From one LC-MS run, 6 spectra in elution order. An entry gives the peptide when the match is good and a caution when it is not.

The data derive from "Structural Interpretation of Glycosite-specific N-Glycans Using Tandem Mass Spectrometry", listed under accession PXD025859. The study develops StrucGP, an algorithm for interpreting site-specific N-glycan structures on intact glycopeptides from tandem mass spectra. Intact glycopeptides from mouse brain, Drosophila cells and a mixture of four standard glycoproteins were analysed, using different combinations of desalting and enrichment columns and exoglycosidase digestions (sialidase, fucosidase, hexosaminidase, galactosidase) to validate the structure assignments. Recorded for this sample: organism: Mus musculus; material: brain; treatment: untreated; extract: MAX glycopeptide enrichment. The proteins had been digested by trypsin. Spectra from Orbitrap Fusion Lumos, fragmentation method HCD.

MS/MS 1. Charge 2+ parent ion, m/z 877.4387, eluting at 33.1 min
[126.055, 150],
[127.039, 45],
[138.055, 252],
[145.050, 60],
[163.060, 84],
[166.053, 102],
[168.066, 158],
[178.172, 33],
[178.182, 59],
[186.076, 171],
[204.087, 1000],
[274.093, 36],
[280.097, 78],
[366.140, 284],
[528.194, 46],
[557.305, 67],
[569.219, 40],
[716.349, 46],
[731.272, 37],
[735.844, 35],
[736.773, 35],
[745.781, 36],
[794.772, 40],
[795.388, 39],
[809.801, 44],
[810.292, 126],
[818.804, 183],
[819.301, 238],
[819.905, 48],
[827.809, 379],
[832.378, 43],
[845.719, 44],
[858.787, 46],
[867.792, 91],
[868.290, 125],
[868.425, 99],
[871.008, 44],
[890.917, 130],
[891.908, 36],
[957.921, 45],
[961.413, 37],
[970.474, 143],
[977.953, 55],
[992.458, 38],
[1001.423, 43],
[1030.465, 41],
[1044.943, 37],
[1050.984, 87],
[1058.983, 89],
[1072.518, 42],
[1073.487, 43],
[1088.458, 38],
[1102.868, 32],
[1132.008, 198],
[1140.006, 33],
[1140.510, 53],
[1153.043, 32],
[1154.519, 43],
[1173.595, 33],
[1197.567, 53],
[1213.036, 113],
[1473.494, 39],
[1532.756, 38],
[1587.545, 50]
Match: LAVC[Carbamidomethyl]HQASASATPTSRP (confidence 60%)
Annotated peaks:
[126.055, 150] unassigned,
[127.039, 45] unassigned,
[138.055, 252] unassigned,
[145.050, 60] unassigned,
[163.060, 84] unassigned,
[166.053, 102] unassigned,
[168.066, 158] unassigned,
[178.172, 33] unassigned,
[178.182, 59] unassigned,
[186.076, 171] unassigned,
[204.087, 1000] unassigned,
[274.093, 36] unassigned,
[280.097, 78] unassigned,
[366.140, 284] unassigned,
[528.194, 46] unassigned,
[557.305, 67] y5,
[569.219, 40] unassigned,
[716.349, 46] unassigned,
[731.272, 37] unassigned,
[735.844, 35] y14^2,
[736.773, 35] unassigned,
[745.781, 36] unassigned,
[794.772, 40] unassigned,
[795.388, 39] unassigned,
[809.801, 44] unassigned,
[810.292, 126] unassigned,
[818.804, 183] unassigned,
[819.301, 238] unassigned,
[819.905, 48] b16^2,
[827.809, 379] unassigned,
[832.378, 43] unassigned,
[845.719, 44] unassigned,
[858.787, 46] unassigned,
[867.792, 91] unassigned,
[868.290, 125] unassigned,
[868.425, 99] p-H2O^2,
[871.008, 44] unassigned,
[890.917, 130] unassigned,
[891.908, 36] unassigned,
[957.921, 45] unassigned,
[961.413, 37] unassigned,
[970.474, 143] unassigned,
[977.953, 55] unassigned,
[992.458, 38] unassigned,
[1001.423, 43] unassigned,
[1030.465, 41] unassigned,
[1044.943, 37] unassigned,
[1050.984, 87] unassigned,
[1058.983, 89] unassigned,
[1072.518, 42] unassigned,
[1073.487, 43] unassigned,
[1088.458, 38] unassigned,
[1102.868, 32] unassigned,
[1132.008, 198] unassigned,
[1140.006, 33] unassigned,
[1140.510, 53] unassigned,
[1153.043, 32] unassigned,
[1154.519, 43] unassigned,
[1173.595, 33] y12,
[1197.567, 53] b12,
[1213.036, 113] unassigned,
[1473.494, 39] unassigned,
[1532.756, 38] unassigned,
[1587.545, 50] unassigned

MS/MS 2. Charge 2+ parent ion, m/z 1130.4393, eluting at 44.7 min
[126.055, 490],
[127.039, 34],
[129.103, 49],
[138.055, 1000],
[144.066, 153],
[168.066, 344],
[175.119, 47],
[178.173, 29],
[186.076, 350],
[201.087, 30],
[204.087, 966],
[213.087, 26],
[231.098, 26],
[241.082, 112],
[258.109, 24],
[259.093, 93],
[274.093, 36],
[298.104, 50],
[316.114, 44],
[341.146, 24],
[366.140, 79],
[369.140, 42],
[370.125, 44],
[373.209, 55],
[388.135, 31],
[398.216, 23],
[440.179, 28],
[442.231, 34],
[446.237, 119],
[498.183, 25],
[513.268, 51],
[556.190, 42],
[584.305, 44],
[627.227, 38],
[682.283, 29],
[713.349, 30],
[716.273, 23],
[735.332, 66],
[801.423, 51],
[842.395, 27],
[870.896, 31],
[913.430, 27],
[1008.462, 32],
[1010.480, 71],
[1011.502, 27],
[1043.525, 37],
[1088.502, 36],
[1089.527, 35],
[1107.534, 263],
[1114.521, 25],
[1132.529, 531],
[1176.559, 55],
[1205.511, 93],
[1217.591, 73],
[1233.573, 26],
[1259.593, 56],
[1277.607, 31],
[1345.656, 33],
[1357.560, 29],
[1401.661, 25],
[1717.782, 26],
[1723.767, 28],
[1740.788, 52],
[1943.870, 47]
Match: EEEEGAAATS[Phospho]PPAEEAAS[Phospho]PEK (confidence 65%); or EEEEGAAAT[Phospho]SPPAEEAAS[Phospho]PEK (confidence 30%)
The fragments leave the site open.
Annotated peaks (best match):
[126.055, 490] unassigned,
[127.039, 34] unassigned,
[129.103, 49] y1-H2O,
[138.055, 1000] unassigned,
[144.066, 153] unassigned,
[168.066, 344] unassigned,
[175.119, 47] unassigned,
[178.173, 29] unassigned,
[186.076, 350] unassigned,
[201.087, 30] unassigned,
[204.087, 966] unassigned,
[213.087, 26] unassigned,
[231.098, 26] a2,
[241.082, 112] b2-H2O,
[258.109, 24] unassigned,
[259.093, 93] b2,
[274.093, 36] unassigned,
[298.104, 50] unassigned,
[316.114, 44] unassigned,
[341.146, 24] unassigned,
[366.140, 79] unassigned,
[369.140, 42] unassigned,
[370.125, 44] b3-H2O,
[373.209, 55] y3,
[388.135, 31] b3,
[398.216, 23] unassigned,
[440.179, 28] unassigned,
[442.231, 34] y4-H3PO4,
[446.237, 119] unassigned,
[498.183, 25] unassigned,
[513.268, 51] y5-H3PO4,
[556.190, 42] b5-H2O,
[584.305, 44] y6-H3PO4,
[627.227, 38] b6-H2O,
[682.283, 29] y6,
[713.349, 30] y7-H3PO4,
[716.273, 23] b7,
[735.332, 66] unassigned,
[801.423, 51] unassigned,
[842.395, 27] y8-H3PO4,
[870.896, 31] unassigned,
[913.430, 27] y9-H3PO4,
[1008.462, 32] unassigned,
[1010.480, 71] y10-H3PO4,
[1011.502, 27] unassigned,
[1043.525, 37] unassigned,
[1088.502, 36] unassigned,
[1089.527, 35] unassigned,
[1107.534, 263] y11-H3PO4,
[1114.521, 25] unassigned,
[1132.529, 531] unassigned,
[1176.559, 55] unassigned,
[1205.511, 93] y11,
[1217.591, 73] unassigned,
[1233.573, 26] unassigned,
[1259.593, 56] unassigned,
[1277.607, 31] unassigned,
[1345.656, 33] unassigned,
[1357.560, 29] unassigned,
[1401.661, 25] unassigned,
[1717.782, 26] unassigned,
[1723.767, 28] unassigned,
[1740.788, 52] unassigned,
[1943.870, 47] unassigned

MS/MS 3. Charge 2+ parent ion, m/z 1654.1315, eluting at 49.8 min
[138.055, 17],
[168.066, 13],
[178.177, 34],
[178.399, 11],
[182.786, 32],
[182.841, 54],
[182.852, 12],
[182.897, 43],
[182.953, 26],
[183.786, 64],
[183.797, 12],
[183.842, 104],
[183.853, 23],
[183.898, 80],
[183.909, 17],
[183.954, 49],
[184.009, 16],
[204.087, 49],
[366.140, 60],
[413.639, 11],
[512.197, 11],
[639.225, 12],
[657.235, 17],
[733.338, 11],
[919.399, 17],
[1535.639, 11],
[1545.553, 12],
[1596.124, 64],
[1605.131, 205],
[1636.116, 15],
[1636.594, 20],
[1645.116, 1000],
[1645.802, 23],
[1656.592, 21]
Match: EGSS[Phospho]EKDEGEQEEEEGETEAEGEGEEAEAK (confidence 25%); or EGS[Phospho]SEKDEGEQEEEEGETEAEGEGEEAEAK (confidence 25%)
The fragments leave the site open.
Annotated peaks (best match):
[138.055, 17] unassigned,
[168.066, 13] unassigned,
[178.177, 34] unassigned,
[178.399, 11] unassigned,
[182.786, 32] unassigned,
[182.841, 54] unassigned,
[182.852, 12] unassigned,
[182.897, 43] unassigned,
[182.953, 26] unassigned,
[183.786, 64] unassigned,
[183.797, 12] unassigned,
[183.842, 104] unassigned,
[183.853, 23] unassigned,
[183.898, 80] unassigned,
[183.909, 17] unassigned,
[183.954, 49] unassigned,
[184.009, 16] unassigned,
[204.087, 49] unassigned,
[366.140, 60] unassigned,
[413.639, 11] unassigned,
[512.197, 11] unassigned,
[639.225, 12] unassigned,
[657.235, 17] unassigned,
[733.338, 11] y7,
[919.399, 17] y9,
[1535.639, 11] y15,
[1545.553, 12] b28^2,
[1596.124, 64] unassigned,
[1605.131, 205] p-H3PO4^2,
[1636.116, 15] unassigned,
[1636.594, 20] unassigned,
[1645.116, 1000] p-H2O^2,
[1645.802, 23] unassigned,
[1656.592, 21] unassigned

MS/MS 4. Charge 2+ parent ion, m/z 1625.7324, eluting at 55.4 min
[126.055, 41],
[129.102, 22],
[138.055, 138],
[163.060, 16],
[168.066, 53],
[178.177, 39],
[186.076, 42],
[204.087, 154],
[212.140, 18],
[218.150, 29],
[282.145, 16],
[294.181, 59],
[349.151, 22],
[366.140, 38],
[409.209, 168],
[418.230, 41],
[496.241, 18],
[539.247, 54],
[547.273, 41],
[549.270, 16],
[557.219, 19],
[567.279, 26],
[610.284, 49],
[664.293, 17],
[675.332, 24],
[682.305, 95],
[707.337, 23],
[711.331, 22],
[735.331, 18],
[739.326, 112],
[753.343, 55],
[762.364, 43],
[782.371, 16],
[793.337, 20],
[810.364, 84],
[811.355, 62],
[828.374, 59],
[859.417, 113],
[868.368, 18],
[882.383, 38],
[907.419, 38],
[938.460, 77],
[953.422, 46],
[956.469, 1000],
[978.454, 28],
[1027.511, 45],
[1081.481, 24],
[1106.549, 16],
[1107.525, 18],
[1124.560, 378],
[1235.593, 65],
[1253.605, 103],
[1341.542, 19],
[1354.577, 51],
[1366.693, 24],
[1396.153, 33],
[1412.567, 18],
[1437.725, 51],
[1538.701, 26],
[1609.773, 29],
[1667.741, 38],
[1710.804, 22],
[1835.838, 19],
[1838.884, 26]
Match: GEGESPPVN[Deamidated]GTDEAAGATGDAIEPAPPSQEAEAK (confidence 98%)
Formula: C134H208N36O58; Precursor mass error: +2.1 ppm; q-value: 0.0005
Annotated peaks:
[126.055, 41] unassigned,
[129.102, 22] y1-H2O,
[138.055, 138] unassigned,
[163.060, 16] unassigned,
[168.066, 53] unassigned,
[178.177, 39] unassigned,
[186.076, 42] unassigned,
[204.087, 154] unassigned,
[212.140, 18] unassigned,
[218.150, 29] y2,
[282.145, 16] int SPP,
[294.181, 59] int PPV,
[349.151, 22] unassigned,
[366.140, 38] unassigned,
[409.209, 168] int PPVN[Deamidated],
[418.230, 41] y4,
[496.241, 18] unassigned,
[539.247, 54] int PPSQE,
[547.273, 41] y5,
[549.270, 16] unassigned,
[557.219, 19] b6,
[567.279, 26] int PPVN[Deamidated]GT,
[610.284, 49] int PPSQEA,
[664.293, 17] unassigned,
[675.332, 24] y6,
[682.305, 95] unassigned,
[707.337, 23] unassigned,
[711.331, 22] unassigned,
[735.331, 18] b8-H2O,
[739.326, 112] unassigned,
[753.343, 55] b8,
[762.364, 43] y7,
[782.371, 16] unassigned,
[793.337, 20] unassigned,
[810.364, 84] unassigned,
[811.355, 62] unassigned,
[828.374, 59] unassigned,
[859.417, 113] y8,
[868.368, 18] b9,
[882.383, 38] unassigned,
[907.419, 38] unassigned,
[938.460, 77] y9-H2O,
[953.422, 46] unassigned,
[956.469, 1000] y9,
[978.454, 28] unassigned,
[1027.511, 45] y10,
[1081.481, 24] unassigned,
[1106.549, 16] y11-H2O,
[1107.525, 18] y11-NH3,
[1124.560, 378] y11,
[1235.593, 65] y12-H2O,
[1253.605, 103] y12,
[1341.542, 19] b14,
[1354.577, 51] unassigned,
[1366.693, 24] y13,
[1396.153, 33] y29^2,
[1412.567, 18] unassigned,
[1437.725, 51] y14,
[1538.701, 26] unassigned,
[1609.773, 29] y16,
[1667.741, 38] unassigned,
[1710.804, 22] unassigned,
[1835.838, 19] unassigned,
[1838.884, 26] y19

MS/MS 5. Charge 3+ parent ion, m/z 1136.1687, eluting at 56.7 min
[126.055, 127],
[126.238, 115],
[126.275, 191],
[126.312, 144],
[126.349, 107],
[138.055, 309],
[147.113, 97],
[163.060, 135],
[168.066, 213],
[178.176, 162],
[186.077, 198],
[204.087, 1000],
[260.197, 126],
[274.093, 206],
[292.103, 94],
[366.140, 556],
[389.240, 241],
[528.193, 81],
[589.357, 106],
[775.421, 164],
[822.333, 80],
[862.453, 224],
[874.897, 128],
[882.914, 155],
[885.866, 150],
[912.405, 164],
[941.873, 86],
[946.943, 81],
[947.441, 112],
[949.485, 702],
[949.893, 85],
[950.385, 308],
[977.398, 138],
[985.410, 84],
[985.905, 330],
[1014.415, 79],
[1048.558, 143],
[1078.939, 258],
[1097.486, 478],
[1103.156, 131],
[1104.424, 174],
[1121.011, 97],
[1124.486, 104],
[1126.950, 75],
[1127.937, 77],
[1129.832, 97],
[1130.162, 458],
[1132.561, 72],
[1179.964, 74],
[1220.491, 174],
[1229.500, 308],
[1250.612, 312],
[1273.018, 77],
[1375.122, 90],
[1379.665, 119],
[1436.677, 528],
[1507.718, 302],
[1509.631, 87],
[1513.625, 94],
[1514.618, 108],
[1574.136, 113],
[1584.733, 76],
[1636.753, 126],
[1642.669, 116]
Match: GQDNQDSSHQ[Deamidated]ESSLQQEAGEDSVSSGETVELK (confidence 45%); or GQDNQDSSHQESSLQ[Deamidated]QEAGEDSVSSGETVELK (confidence 25%); or GQDN[Deamidated]QDSSHQESSLQQEAGEDSVSSGETVELK (confidence 10%); or GQ[Deamidated]DNQDSSHQESSLQQEAGEDSVSSGETVELK (confidence 5%)
The fragments leave the site open.
Annotated peaks (best match):
[126.055, 127] unassigned,
[126.238, 115] unassigned,
[126.275, 191] unassigned,
[126.312, 144] unassigned,
[126.349, 107] unassigned,
[138.055, 309] unassigned,
[147.113, 97] y1,
[163.060, 135] unassigned,
[168.066, 213] unassigned,
[178.176, 162] unassigned,
[186.077, 198] unassigned,
[204.087, 1000] unassigned,
[260.197, 126] y2,
[274.093, 206] unassigned,
[292.103, 94] unassigned,
[366.140, 556] unassigned,
[389.240, 241] y3,
[528.193, 81] unassigned,
[589.357, 106] y5,
[775.421, 164] y7,
[822.333, 80] unassigned,
[862.453, 224] y8,
[874.897, 128] unassigned,
[882.914, 155] y17^2,
[885.866, 150] b16^2,
[912.405, 164] unassigned,
[941.873, 86] b17-NH3^2,
[946.943, 81] y18^2,
[947.441, 112] y18^2 M+1,
[949.485, 702] y9,
[949.893, 85] unassigned,
[950.385, 308] b17^2,
[977.398, 138] b18-NH3^2,
[985.410, 84] unassigned,
[985.905, 330] b18^2,
[1014.415, 79] b19^2,
[1048.558, 143] y10,
[1078.939, 258] b20^2,
[1097.486, 478] unassigned,
[1103.156, 131] unassigned,
[1104.424, 174] unassigned,
[1121.011, 97] unassigned,
[1124.486, 104] unassigned,
[1126.950, 75] unassigned,
[1127.937, 77] b21-NH3^2,
[1129.832, 97] unassigned,
[1130.162, 458] p-H2O^3,
[1132.561, 72] unassigned,
[1179.964, 74] b22^2,
[1220.491, 174] b23-H2O^2,
[1229.500, 308] b23^2,
[1250.612, 312] y12,
[1273.018, 77] b24^2,
[1375.122, 90] y26^2,
[1379.665, 119] y13,
[1436.677, 528] y14,
[1507.718, 302] y15,
[1509.631, 87] b29^2,
[1513.625, 94] unassigned,
[1514.618, 108] unassigned,
[1574.136, 113] b30^2,
[1584.733, 76] unassigned,
[1636.753, 126] y16,
[1642.669, 116] b15

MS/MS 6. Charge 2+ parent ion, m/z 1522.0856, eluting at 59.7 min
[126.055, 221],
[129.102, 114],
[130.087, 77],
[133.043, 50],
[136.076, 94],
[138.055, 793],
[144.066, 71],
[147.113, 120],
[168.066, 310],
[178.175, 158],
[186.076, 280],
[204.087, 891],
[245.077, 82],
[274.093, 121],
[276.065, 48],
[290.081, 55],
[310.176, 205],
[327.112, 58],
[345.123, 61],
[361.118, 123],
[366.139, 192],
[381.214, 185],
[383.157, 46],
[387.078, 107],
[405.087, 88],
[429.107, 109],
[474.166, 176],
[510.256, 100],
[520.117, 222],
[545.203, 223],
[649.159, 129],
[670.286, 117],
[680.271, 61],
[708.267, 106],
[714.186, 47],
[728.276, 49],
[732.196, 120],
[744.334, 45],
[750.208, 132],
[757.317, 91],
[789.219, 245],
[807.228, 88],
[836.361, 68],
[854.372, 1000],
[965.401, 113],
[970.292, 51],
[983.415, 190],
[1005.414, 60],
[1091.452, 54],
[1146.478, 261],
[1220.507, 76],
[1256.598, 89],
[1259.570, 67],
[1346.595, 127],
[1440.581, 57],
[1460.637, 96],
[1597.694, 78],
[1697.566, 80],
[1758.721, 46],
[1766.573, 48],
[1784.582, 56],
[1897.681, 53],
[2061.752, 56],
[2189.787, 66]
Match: C[Pyro-carbamidomethyl]TC[Carbamidomethyl]DETGYSGATC[Carbamidomethyl]HNSIYEPSC[Carbamidomethyl]EAYK (confidence 75%)
Annotated peaks:
[126.055, 221] unassigned,
[129.102, 114] y1-H2O,
[130.087, 77] y1-NH3,
[133.043, 50] Imm-C(cam),
[136.076, 94] Imm-Y,
[138.055, 793] unassigned,
[144.066, 71] unassigned,
[147.113, 120] y1,
[168.066, 310] unassigned,
[178.175, 158] unassigned,
[186.076, 280] unassigned,
[204.087, 891] unassigned,
[245.077, 82] int DE,
[274.093, 121] unassigned,
[276.065, 48] int C[Carbamidomethyl]D,
[290.081, 55] int C[Carbamidomethyl]E,
[310.176, 205] y2,
[327.112, 58] int PSC[Carbamidomethyl]-H2O,
[345.123, 61] int PSC[Carbamidomethyl],
[361.118, 123] int C[Carbamidomethyl]EA,
[366.139, 192] unassigned,
[381.214, 185] y3,
[383.157, 46] unassigned,
[387.078, 107] b3-H2O,
[405.087, 88] b3,
[429.107, 109] unassigned,
[474.166, 176] int EPSC[Carbamidomethyl],
[510.256, 100] y4,
[520.117, 222] b4,
[545.203, 223] int PSC[Carbamidomethyl]EA,
[649.159, 129] b5,
[670.286, 117] y5,
[680.271, 61] unassigned,
[708.267, 106] int PSC[Carbamidomethyl]EAY,
[714.186, 47] unassigned,
[728.276, 49] unassigned,
[732.196, 120] b6-H2O,
[744.334, 45] unassigned,
[750.208, 132] b6,
[757.317, 91] y6,
[789.219, 245] b7-H2O,
[807.228, 88] b7,
[836.361, 68] y7-H2O,
[854.372, 1000] y7,
[965.401, 113] y16^2,
[970.292, 51] b8,
[983.415, 190] y8,
[1005.414, 60] unassigned,
[1091.452, 54] unassigned,
[1146.478, 261] y9,
[1220.507, 76] unassigned,
[1256.598, 89] unassigned,
[1259.570, 67] y10,
[1346.595, 127] y11,
[1440.581, 57] unassigned,
[1460.637, 96] y12,
[1597.694, 78] y13,
[1697.566, 80] b15,
[1758.721, 46] unassigned,
[1766.573, 48] b16-H2O,
[1784.582, 56] b16,
[1897.681, 53] b17,
[2061.752, 56] unassigned,
[2189.787, 66] b19